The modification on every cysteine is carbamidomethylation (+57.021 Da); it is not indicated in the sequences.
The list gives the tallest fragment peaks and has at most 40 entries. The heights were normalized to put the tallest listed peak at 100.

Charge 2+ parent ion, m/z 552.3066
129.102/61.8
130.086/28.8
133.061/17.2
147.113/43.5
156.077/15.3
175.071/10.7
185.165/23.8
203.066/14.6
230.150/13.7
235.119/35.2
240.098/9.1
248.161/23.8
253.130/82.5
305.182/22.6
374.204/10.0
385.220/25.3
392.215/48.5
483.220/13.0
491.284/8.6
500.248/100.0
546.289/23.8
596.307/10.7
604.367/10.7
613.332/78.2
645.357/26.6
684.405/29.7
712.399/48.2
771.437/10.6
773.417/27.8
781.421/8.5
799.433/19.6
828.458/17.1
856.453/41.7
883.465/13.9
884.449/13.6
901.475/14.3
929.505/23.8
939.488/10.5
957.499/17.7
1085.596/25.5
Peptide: RIDDIVSGTK
Probability correct: 0.99
Modified residues: none | Calculated monoisotopic mass: 1102.5982 Da | Precursor mass error: +0.4 ppm | Matched intensity: 67% | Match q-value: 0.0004 | From protein: T-complex protein 1 subunit gamma (cct-3, Q9N4J8) | Position in protein: 521-530 | Taxon: Caenorhabditis elegans | Peptide ends: one end was not made by the enzyme
Annotation:
y1-18	129.102
y1-17	130.086
y1	147.113
y2-18	230.150
y2	248.161
y3	305.182
y4-18	374.204
b3	385.220
y4	392.215
b4-17	483.220
y5	491.284
b4	500.248
b5-17	596.307
y6	604.367
b5	613.332
a6	684.405
b6	712.399
a7	771.437
b7-18	781.421
b7	799.433
a8	828.458
b8	856.453
a9	929.505
b9-18	939.488
b9	957.499

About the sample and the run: Biological source: Caenorhabditis elegans. The proteins were cleaved with chymotrypsin.